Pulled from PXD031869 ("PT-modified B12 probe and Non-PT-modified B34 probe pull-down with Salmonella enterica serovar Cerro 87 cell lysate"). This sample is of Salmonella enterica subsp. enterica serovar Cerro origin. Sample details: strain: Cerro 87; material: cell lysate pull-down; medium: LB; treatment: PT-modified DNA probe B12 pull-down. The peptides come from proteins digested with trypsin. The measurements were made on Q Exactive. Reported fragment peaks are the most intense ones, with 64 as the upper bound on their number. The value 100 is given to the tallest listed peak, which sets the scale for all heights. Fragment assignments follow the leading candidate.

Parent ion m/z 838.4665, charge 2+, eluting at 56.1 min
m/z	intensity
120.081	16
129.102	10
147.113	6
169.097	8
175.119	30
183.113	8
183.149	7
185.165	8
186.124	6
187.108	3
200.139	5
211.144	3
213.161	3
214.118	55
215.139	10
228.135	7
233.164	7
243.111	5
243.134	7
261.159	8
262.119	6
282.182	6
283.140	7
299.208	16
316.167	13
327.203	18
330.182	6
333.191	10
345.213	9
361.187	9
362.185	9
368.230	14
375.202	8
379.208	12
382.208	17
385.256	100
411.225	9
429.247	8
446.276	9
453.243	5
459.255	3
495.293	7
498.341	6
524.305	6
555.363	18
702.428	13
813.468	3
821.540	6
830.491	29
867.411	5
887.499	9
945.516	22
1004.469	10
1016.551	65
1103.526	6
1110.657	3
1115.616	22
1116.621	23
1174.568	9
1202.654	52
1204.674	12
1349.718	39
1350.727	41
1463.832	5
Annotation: y1 +R = 175.12, y3 +PI = 385.26, y4 +I = 498.34, y5 +G = 555.36, y6 +F = 702.43, y7 +Q = 830.49, y8 +D = 945.52, y9 +A = 1016.55, y10 +V = 1115.62, y11 +S = 1202.65, y12 +F = 1349.72, b3 +GGV = 214.12, b4 +I = 327.20, y3-NH3 = 368.23, y7-NH3 = 813.47, a3 = 186.12, a4 = 299.21, internal SV-H2O = 169.10, internal IP-CO = 183.15, internal VI-CO = 185.17, internal SV = 187.11, internal IP = 211.14, internal VI = 213.16, internal IF-CO = 233.16, internal IF = 261.16, F immonium = 120.08, y10 iso1 = 1116.62, y12 iso1 = 1350.73
Candidate peptides:
* GGVIFSVADQFGIPIR [0.90]
PTMs: none
Formula: C78H122N20O21
Calculated monoisotopic mass: 1674.9093 Da